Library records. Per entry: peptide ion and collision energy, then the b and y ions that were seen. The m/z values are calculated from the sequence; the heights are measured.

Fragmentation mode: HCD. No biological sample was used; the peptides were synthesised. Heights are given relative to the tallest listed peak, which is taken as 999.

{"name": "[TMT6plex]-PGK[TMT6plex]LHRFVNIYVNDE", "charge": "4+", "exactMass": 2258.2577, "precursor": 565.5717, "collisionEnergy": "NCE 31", "m_z": [148.060, 263.087, 377.130, 465.299, 503.314, 541.008, 595.363, 628.385, 666.400, 704.742, 754.467, 811.009, 892.540, 942.075], "rel_int": [180, 180, 30, 10, 240, 729, 999, 400, 420, 440, 100, 150, 140, 20], "ann": ["y1", "y2", "y3", "b8³⁺", "b9³⁺", "b10³⁺", "b11³⁺", "b12³⁺", "b13³⁺", "b14³⁺", "b9²⁺", "b10²⁺", "b11²⁺", "b12²⁺"]}

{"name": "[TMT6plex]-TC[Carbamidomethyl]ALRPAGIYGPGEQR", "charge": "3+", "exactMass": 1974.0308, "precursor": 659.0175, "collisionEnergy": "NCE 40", "m_z": [175.119, 293.651, 303.178, 331.218, 416.239, 489.242, 491.249, 528.795, 562.286, 585.337, 586.294, 643.316, 650.841, 666.868, 675.370, 695.379, 707.383, 742.902, 772.416, 806.379, 831.471, 836.938, 900.967, 919.463, 976.485, 1047.522, 1144.575], "rel_int": [999, 40, 719, 150, 190, 50, 170, 120, 490, 260, 180, 400, 70, 150, 250, 410, 60, 40, 230, 330, 70, 240, 140, 70, 180, 130, 689], "ann": ["y1", "y5²⁺", "y2", "b1", "b5²⁺", "y4", "b2", "b8²⁺", "b3", "b9²⁺", "y5", "y6", "y12²⁺", "b10²⁺", "b4", "b11²⁺", "y13²⁺", "y14²⁺", "b13²⁺", "y7", "b5", "b14²⁺", "b15²⁺", "y8", "y9", "y10", "y11"]}

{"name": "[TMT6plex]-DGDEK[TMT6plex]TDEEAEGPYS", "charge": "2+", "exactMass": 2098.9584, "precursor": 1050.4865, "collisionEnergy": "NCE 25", "m_z": [345.197, 366.166, 423.187, 517.246, 552.230, 610.314, 623.267, 646.288, 674.835, 739.357, 774.875, 839.396, 867.907, 881.352, 916.434, 997.965, 1219.621, 1477.706, 1583.727], "rel_int": [230, 120, 120, 250, 50, 250, 60, 50, 60, 210, 210, 999, 370, 90, 50, 490, 120, 40, 40], "ann": ["b1", "y3", "y4", "b3", "y5", "b7²⁺", "y6", "b4", "b8²⁺", "b9²⁺", "b10²⁺", "b11²⁺", "b12²⁺", "y8", "b13²⁺", "b14²⁺", "b7", "b9", "y12"]}

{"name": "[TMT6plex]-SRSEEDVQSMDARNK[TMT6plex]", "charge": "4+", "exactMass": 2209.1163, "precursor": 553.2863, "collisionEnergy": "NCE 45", "m_z": [237.155, 280.671, 317.202, 323.714, 345.193, 359.232, 376.276, 409.714, 416.746, 467.227, 482.266, 490.319, 516.762, 525.782, 560.335, 580.791, 589.811, 624.307, 639.345, 689.378, 696.859, 717.457, 747.341, 761.380, 818.421, 869.417, 933.448, 1032.516, 1160.574], "rel_int": [60, 30, 30, 20, 70, 759, 140, 110, 20, 999, 10, 260, 120, 110, 170, 220, 60, 90, 50, 20, 20, 10, 80, 20, 30, 20, 200, 50, 10], "ann": ["b2²⁺", "b3²⁺", "b1", "y3²⁺", "b4²⁺", "y4²⁺", "y1", "b5²⁺", "y5²⁺", "b6²⁺", "y6²⁺", "y2", "b7²⁺", "y7²⁺", "b3", "b8²⁺", "y8²⁺", "b9²⁺", "y9²⁺", "b4", "y10²⁺", "y4", "b11²⁺", "y11²⁺", "b5", "y13²⁺", "b6", "b7", "b8"]}

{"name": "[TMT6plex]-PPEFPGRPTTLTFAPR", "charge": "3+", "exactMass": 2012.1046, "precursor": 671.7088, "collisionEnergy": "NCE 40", "m_z": [172.108, 175.119, 272.172, 296.166, 327.223, 343.209, 490.277, 505.785, 553.318, 580.333, 591.325, 655.359, 657.370, 700.387, 704.409, 711.901, 730.904, 762.425, 795.425, 797.440, 805.457, 835.959, 843.952, 854.461, 871.477, 906.504, 920.004, 1003.557], "rel_int": [110, 999, 320, 40, 80, 170, 130, 180, 789, 70, 200, 130, 310, 699, 240, 150, 370, 290, 110, 70, 260, 200, 240, 170, 350, 310, 190, 979], "ann": ["y3²⁺", "y1", "y2", "y5²⁺", "b1", "y3", "y4", "b7²⁺", "b3", "y10²⁺", "y5", "b10²⁺", "y12²⁺", "b4", "y6", "b11²⁺", "y13²⁺", "b12²⁺", "y14²⁺", "b5", "y7", "b13²⁺", "y15²⁺", "b6", "b14²⁺", "y8", "b15²⁺", "y9"]}

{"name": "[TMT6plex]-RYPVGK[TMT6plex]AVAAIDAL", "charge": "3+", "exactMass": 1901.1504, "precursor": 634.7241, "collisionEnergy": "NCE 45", "m_z": [193.639, 203.139, 275.171, 323.697, 373.232, 386.271, 401.742, 549.335, 550.847, 579.358, 580.371, 615.890, 646.387, 665.424, 700.943, 745.456, 802.477, 850.517, 1157.709, 1329.841, 1400.878], "rel_int": [410, 509, 90, 60, 60, 609, 30, 120, 30, 20, 430, 909, 20, 999, 899, 40, 60, 30, 20, 20, 50], "ann": ["b1²⁺", "y2", "b2²⁺", "b3²⁺", "b4²⁺", "b1", "b5²⁺", "b2", "y9²⁺", "y10²⁺", "b6²⁺", "b7²⁺", "b3", "b8²⁺", "b9²⁺", "b4", "b5", "b12²⁺", "y10", "b8", "b9"]}

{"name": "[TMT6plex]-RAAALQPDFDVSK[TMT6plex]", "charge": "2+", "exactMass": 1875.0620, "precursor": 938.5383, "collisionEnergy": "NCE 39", "m_z": [376.276, 386.271, 420.766, 457.308, 463.308, 526.806, 528.346, 562.376, 599.383, 657.854, 677.403, 712.467, 824.472, 840.525, 937.578, 939.498, 1036.551, 1052.605, 1199.673, 1314.700, 1348.731, 1500.801], "rel_int": [460, 410, 80, 100, 519, 90, 130, 519, 160, 70, 100, 430, 370, 230, 30, 40, 320, 999, 60, 679, 40, 30], "ann": ["y1", "b1", "b6²⁺", "b2", "y2", "b8²⁺", "b3", "y3", "b4", "b10²⁺", "y4", "b5", "y5", "b6", "b7", "y6", "y7", "b8", "b9", "b10", "y10", "b12"]}